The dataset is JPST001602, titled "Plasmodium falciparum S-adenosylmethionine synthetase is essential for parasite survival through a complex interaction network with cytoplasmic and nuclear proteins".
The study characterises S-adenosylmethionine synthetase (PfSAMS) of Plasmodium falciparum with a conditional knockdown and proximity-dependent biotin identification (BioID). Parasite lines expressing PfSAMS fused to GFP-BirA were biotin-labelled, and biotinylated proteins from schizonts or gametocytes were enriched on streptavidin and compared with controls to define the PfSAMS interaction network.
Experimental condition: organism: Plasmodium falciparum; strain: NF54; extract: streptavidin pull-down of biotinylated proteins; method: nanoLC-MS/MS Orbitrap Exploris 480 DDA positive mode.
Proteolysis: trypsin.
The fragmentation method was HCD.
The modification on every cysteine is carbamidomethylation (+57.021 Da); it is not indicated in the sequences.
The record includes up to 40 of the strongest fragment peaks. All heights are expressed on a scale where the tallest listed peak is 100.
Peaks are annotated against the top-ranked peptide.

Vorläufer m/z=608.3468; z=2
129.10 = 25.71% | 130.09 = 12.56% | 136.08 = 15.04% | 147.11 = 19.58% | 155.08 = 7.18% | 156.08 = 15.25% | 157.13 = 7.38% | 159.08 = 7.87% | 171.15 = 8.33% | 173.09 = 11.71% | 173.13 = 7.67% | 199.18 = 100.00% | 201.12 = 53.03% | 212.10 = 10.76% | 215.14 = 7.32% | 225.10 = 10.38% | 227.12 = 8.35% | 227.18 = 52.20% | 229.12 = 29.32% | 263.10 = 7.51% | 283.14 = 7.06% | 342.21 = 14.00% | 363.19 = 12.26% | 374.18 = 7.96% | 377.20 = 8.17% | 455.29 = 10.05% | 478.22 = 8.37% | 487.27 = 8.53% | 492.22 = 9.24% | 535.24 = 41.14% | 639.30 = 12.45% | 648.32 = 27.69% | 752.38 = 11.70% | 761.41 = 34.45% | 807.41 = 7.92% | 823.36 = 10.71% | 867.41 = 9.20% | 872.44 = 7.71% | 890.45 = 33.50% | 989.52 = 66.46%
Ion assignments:
147.11: y1 +K
363.19: y3 +SE
478.22: y4 +D
535.24: y5 +G
648.32: y6 +I
761.41: y7 +L
890.45: y8 +E
989.52: y9 +V
227.18: b2 +LI
455.29: b4 +VE
129.10: y1-H2O
130.09: y1-NH3
872.44: y8-H2O
199.18: a2
201.12: int VE-CO
229.12: int VE
342.21: int IVE
First choice: LIVELIGDSEK [0.99]
Elemental formula: C54H94N12O19
Calculated monoisotopic mass: 1214.6758 Da
Precursor mass error: +2.7 ppm
Intensity explained: 72%
Bond coverage: 8 of 10
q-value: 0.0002
Observed mass: 1214.679 Da
Order not fixed by the main ion series: S9-E10